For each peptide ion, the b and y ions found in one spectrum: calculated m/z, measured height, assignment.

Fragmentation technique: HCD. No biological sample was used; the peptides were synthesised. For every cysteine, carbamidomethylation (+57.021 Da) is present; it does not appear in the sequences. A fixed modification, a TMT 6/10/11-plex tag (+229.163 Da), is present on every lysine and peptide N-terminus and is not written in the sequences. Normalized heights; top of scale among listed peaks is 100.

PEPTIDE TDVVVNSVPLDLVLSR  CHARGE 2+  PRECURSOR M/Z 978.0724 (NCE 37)
175.119 19 y1+
262.151 6 y2+
331.218 13 b1+
375.235 6 y3+
446.245 100 b2+
474.303 5 y4+
545.313 58 b3+
587.388 89 y5+
644.382 63 b4+
702.414 5 y6+
743.450 32 b5+
815.499 2 y7+
857.493 19 b6+
912.551 41 y8+
944.525 27 b7+
1011.620 9 y9+
1043.593 30 b8+
1098.652 14 y10+
1212.695 30 y11+
1253.730 1 b10+
1311.763 30 y12+
1368.757 8 b11+
1410.832 21 y13+
1481.841 2 b12+
1509.900 20 y14+
1580.910 1 b13+
1624.927 8 y15+
1781.026 2 b15+

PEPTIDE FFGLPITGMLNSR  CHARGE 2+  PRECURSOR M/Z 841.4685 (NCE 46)
175.119 50 y1+
262.151 13 y2+
376.194 8 y3+
377.239 73 b1+
489.278 8 y4+
524.307 45 b2+
581.328 100 b3+
620.318 3 y5+
677.340 11 y6+
694.413 77 b4+
778.388 8 y7+
791.465 5 b5+
904.549 3 b6+
988.524 17 y9+
1062.619 5 b8+
1158.630 6 y11+
1305.698 3 y12+

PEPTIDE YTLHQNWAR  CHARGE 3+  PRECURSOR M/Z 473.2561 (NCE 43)
175.119 67 y1+
246.156 13 y2+
372.716 4 b4++
393.234 62 b1+
406.202 4 y6++
432.235 14 y3+
436.745 3 b5++
462.744 2 y7++
494.281 100 b2+
546.278 23 y4+
607.365 51 b3+
622.325 4 b8++
674.337 24 y5+
744.424 3 b4+
811.396 6 y6+

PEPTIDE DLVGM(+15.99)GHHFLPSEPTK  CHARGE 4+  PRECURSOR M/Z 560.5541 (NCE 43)
239.165 1 y2++
287.692 35 y3++
345.197 14 b1+
376.276 65 y1+
458.281 18 b2+
477.323 100 y2+
478.247 20 b7++
546.777 59 b8++
557.350 14 b3+
574.376 62 y3+
614.371 11 b4+
620.311 34 b9++
676.853 10 b10++
703.419 2 y4+
761.406 5 b5+
790.451 2 y5+
818.428 10 b6+
955.487 18 b7+
1092.546 2 b8+

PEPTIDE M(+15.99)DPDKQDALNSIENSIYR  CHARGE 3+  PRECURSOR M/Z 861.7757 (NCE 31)
175.119 31 y1+
377.206 6 b1+
451.266 3 y3+
492.233 42 b2+
595.318 6 b6++
652.341 20 y5+
652.831 49 b7++
688.350 11 b8++
704.312 17 b4+
744.892 9 b9++
781.384 9 y6+
894.468 6 y7+
940.507 51 y14++
966.493 10 b13++
981.500 15 y8+
1023.514 9 b14++
1046.547 100 y16++
1095.543 18 y9+
1104.061 11 y17++
1205.104 6 b17++
1208.627 10 y10+
1279.664 40 y11+
1394.691 9 y12+